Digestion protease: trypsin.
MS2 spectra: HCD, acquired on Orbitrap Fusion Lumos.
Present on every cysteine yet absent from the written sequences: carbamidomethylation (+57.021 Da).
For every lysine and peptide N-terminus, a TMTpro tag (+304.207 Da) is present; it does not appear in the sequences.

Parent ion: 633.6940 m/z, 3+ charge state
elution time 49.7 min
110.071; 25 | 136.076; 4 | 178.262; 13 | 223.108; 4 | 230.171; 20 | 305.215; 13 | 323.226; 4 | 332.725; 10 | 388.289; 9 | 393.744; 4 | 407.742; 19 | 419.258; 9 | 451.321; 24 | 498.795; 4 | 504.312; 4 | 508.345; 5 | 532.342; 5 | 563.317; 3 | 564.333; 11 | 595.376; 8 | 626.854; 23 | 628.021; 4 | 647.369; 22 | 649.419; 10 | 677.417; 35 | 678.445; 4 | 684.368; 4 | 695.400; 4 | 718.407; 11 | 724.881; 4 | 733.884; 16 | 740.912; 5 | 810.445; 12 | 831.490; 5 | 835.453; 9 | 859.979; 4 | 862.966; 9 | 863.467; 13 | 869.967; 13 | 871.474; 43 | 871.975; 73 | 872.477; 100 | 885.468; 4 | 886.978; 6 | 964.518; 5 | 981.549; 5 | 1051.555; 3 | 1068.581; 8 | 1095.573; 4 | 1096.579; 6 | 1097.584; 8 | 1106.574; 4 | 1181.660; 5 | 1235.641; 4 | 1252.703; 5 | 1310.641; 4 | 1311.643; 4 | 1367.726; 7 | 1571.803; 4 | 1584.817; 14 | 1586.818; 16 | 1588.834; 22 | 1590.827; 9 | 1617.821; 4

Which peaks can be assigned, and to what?
451.321 y1; 332.725 y3(2+); 981.549 y6; 1068.581 y7; 1181.660 y8; 1252.703 y9; 626.854 y9(2+); 1367.726 y10; 684.368 y10(2+); 740.912 y11(2+); 419.258 b1; 532.342 b2; 647.369 b3; 718.407 b4; 831.490 b5; 724.881 b11(2+); 964.518 y6-NH3; 1051.555 y7-NH3; 628.021 prec-NH3(3+); 305.215 whole tag

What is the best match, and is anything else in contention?
NIDALSGMEGRK [secure, 98%]